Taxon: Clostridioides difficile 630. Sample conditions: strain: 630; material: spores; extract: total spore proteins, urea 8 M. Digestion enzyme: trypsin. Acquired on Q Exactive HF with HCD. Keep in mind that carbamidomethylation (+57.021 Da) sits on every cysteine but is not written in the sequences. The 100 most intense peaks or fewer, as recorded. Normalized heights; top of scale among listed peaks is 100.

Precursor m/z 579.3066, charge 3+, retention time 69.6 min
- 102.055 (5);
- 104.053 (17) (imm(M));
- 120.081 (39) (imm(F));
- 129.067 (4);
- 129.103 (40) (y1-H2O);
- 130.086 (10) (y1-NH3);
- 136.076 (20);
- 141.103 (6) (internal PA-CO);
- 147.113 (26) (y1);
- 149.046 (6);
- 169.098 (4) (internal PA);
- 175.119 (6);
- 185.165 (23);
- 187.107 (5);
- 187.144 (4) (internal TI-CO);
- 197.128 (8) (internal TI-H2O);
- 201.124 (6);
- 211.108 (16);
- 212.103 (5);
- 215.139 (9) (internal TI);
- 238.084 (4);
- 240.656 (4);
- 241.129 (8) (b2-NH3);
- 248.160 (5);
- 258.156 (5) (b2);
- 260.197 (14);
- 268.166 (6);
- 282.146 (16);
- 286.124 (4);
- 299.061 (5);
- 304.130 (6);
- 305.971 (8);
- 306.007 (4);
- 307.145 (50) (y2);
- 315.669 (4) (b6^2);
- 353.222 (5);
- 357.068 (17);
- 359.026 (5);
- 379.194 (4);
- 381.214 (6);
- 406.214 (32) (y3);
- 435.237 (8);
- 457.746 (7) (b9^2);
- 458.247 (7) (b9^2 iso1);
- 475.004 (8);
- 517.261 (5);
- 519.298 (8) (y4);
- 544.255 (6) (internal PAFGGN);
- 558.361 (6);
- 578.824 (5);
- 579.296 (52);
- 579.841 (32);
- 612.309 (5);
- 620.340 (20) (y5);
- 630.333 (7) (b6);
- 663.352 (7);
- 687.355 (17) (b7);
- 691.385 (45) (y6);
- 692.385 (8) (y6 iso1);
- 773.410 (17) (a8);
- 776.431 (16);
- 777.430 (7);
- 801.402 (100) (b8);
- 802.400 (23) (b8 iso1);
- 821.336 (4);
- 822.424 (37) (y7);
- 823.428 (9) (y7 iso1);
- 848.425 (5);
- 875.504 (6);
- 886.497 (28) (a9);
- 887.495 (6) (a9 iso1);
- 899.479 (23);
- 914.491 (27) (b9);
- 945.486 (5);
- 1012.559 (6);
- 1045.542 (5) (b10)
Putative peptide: TRPAFGGNIMATIVCK (0.99)
PTMs: only the fixed ones
Calculated mass: 1734.8909 Da
Explained intensity: 61%
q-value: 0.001
Source protein: Electron transfer flavoprotein subunit alpha (etfA3, Q18AQ5)
Neutral mass: 1734.898 Da
Specificity: one end was not made by the enzyme